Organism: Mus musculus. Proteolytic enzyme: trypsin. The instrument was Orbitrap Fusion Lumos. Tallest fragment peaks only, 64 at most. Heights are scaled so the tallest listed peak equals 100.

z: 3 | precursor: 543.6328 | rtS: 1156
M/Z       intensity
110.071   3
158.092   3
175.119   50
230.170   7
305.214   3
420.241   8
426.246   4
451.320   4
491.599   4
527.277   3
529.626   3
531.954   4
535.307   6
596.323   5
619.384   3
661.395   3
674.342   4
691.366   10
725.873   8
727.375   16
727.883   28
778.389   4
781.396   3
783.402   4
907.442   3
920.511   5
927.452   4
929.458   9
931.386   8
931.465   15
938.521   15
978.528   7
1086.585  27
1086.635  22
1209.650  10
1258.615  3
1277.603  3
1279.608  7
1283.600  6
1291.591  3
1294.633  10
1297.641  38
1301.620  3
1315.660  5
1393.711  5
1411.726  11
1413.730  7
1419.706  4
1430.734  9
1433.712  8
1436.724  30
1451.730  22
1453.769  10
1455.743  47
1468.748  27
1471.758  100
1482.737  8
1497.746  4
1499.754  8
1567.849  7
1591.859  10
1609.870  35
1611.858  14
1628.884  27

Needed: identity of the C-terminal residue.
R = arginine.

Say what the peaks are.
y1 +R 175.119; y4++ +EK(tmtpro)D 426.246; y5 +S 938.521; y6++ +D 527.277; y7 +R 1209.650; b1 +(tmtpro)-D 420.241; b3 +RD 691.366; b5 +SE 907.442; b7++ +K(tmtpro)D 727.883; y1-NH3 158.092; y5-H2O 920.511; y7-H2O++ 596.323; b3-NH3 674.342; precursor 1628.884; intact tag 305.214

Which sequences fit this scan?
(tmtpro)-DRDSEK(tmtpro)DR (firm)

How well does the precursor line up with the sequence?
That is an error of -0.6 ppm, since the calculated m/z is 543.6331.

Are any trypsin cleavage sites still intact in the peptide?
Number missed: 2, directly after R2 and K6.

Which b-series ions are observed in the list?
b1, b3, b5 and b7.

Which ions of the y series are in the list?
y1, y4, y5, y6 and y7.